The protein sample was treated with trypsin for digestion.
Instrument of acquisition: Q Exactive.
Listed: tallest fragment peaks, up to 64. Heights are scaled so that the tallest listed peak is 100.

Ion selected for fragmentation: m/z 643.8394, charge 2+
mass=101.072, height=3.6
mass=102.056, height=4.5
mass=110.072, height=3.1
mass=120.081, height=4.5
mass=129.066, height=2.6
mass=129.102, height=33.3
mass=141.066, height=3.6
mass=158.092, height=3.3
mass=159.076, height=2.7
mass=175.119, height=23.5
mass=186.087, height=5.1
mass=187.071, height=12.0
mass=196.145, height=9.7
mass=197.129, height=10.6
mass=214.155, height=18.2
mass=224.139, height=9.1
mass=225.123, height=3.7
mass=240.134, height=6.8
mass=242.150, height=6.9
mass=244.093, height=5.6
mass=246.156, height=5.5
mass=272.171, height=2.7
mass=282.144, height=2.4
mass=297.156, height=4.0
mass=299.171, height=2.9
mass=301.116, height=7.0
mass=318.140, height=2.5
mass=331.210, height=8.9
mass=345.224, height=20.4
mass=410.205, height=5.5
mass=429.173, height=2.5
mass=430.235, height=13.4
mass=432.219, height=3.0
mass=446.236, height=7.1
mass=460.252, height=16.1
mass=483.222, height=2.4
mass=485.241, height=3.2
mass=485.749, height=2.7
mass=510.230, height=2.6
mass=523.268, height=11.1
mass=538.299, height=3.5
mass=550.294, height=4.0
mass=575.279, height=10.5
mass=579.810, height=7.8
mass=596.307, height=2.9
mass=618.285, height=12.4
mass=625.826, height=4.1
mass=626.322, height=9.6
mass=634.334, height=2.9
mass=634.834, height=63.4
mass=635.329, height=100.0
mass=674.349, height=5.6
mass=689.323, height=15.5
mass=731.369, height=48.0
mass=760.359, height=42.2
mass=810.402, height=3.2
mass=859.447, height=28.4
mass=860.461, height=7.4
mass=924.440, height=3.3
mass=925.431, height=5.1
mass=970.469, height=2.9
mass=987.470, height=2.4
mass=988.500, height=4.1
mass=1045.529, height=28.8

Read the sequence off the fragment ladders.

Precursor m/z 643.8394, charge 2+, neutral mass 1285.664 Da.

The y ions, taken from the C-terminus, build up from water plus a proton (19.018):
y1 175.119: +156.101 = R
y2 246.156: +71.037 = A
y3 345.224: +99.068 = V
y4 460.252: +115.028 = D
y5 575.279: +115.027 = D
y6 674.349: +99.070 = V
y7 731.369: +57.020 = G
y9 988.500: +257.131 = possibly A + W, or E + K, or R + T (order not shown)
y10 1045.529: +57.029 = G
Last y ion to MH+: 241.14 = possibly L/I + Q (order not shown)

Starting from a proton (1.007), the b series reads from the N-terminus:
b2 242.150: +241.143 = possibly L/I + Q (order not shown)
b3 299.171: +57.021 = G

These steps get as far as {241.143}G{257.131}GVDDVAR, leaving the gaps open.

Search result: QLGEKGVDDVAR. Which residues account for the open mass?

QL accounts for the 241.143 gap (calc. 241.143).
EK accounts for the 257.131 gap (calc. 257.138).
Calculated mass 1285.663 Da; observed 1285.664 Da.

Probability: 0.99
Labelled peaks:
m/z 175.119: y1 +R
m/z 246.156: y2 +A
m/z 345.224: y3 +V
m/z 460.252: y4 +D
m/z 575.279: y5 +D
m/z 674.349: y6 +V
m/z 731.369: y7 +G
m/z 430.235: y8++ +K
m/z 988.500: y9 +E
m/z 1045.529: y10 +G
m/z 523.268: y10++
m/z 579.810: y11++ +L
m/z 242.150: b2 +QL
m/z 299.171: b3 +G
m/z 158.092: y1-NH3
m/z 485.749: y9-H2O++
m/z 224.139: b2-H2O
m/z 225.123: b2-NH3
m/z 282.144: b3-NH3
m/z 410.205: b4-H2O
m/z 538.299: b5-H2O
m/z 596.307: b6-NH3
m/z 810.402: b8-NH3
m/z 924.440: b9-H2O
m/z 925.431: b9-NH3
m/z 101.072: a1
m/z 214.155: a2
m/z 634.834: precursor-H2O++
m/z 635.329: precursor-NH3++
m/z 159.076: internal GE-CO
m/z 187.071: internal GE
m/z 102.056: immonium E
Likely interfering peptide: GGADQVAAGDDGVR/2 at m/z 644.30, with b3 186.087, b4 301.116, y3 331.210, b5 429.173, y4 446.236, y6 618.285, y7 689.323, y8 760.359